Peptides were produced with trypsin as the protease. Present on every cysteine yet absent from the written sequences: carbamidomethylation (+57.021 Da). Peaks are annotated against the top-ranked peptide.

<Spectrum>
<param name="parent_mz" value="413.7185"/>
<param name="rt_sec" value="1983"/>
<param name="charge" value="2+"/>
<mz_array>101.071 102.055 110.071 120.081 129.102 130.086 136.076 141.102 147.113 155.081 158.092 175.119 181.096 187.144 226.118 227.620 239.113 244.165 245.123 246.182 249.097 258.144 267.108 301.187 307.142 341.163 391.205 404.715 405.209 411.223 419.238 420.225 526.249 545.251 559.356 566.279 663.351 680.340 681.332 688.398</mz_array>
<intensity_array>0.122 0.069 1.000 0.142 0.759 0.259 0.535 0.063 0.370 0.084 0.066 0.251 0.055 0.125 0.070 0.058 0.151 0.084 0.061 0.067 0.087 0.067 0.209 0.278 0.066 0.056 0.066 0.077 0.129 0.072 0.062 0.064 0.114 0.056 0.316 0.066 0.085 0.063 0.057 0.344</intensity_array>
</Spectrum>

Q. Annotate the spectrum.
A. y1-H2O (129.102), y1-NH3 (130.086), imm. Y (136.076), y1 (147.113), b3 (301.187), y6-NH3^2+ (341.163), parent-H2O^2+ (404.715), parent-NH3^2+ (405.209), y3 (411.223), y4 (526.249)

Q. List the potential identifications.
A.
  KATDTYK (85%)

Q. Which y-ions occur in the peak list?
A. y1, y3 and y4.

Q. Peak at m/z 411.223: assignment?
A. m/z 411.223 is due to y3, that is, the last 3 residues (TYK), charge 1+.